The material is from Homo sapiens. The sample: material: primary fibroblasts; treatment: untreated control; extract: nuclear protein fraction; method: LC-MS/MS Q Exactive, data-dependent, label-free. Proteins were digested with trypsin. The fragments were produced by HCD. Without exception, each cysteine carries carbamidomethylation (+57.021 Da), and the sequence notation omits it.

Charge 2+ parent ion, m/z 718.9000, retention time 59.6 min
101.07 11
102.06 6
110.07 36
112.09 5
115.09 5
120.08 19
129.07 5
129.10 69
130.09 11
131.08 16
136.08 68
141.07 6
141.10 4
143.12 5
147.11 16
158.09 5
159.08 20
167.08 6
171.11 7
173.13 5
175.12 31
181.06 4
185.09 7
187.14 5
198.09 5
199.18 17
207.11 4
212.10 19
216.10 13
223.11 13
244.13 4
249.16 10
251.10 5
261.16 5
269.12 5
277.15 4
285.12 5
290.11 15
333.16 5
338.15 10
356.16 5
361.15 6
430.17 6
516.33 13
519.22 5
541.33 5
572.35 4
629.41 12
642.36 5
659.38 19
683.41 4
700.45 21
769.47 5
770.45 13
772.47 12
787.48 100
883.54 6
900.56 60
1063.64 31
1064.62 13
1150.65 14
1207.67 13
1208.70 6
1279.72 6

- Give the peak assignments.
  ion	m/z
internal AG-CO	101.07
Imm-R-NH3	112.09
internal AG	129.07
y1-H2O	129.10
y1-NH3	130.09
a2	131.08
Imm-Y	136.08
b2-H2O	141.07
y1	147.11
b2	159.08
internal SAG-H2O	198.09
b3-H2O	212.10
internal SAG	216.10
internal SY-CO	223.11
y2-NH3	244.13
internal YI-CO	249.16
internal SY	251.10
y2	261.16
b4-H2O	269.12
internal YI	277.15
b5-H2O	356.16
y4	516.33
b6-H2O	519.22
y5	629.41
y6	700.45
y7-H2O	769.47
y7-NH3	770.45
y7	787.48
y8-NH3	883.54
y8	900.56
y9	1063.64
y10	1150.65

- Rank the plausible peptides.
  ASAGSYISALRVNK, probability 0.99

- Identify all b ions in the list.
  b2.

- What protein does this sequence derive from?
  Proteasome subunit beta type-8 (PSMB8, P28062), residues 92 to 105.

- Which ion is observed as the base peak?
  The peak at m/z 787.48 is the ion y7, which here means the last 7 residues (SALRVNK), charge 1+.

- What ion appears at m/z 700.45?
  What appears at m/z 700.45 is y6, namely the last 6 residues (ALRVNK), charge 1+.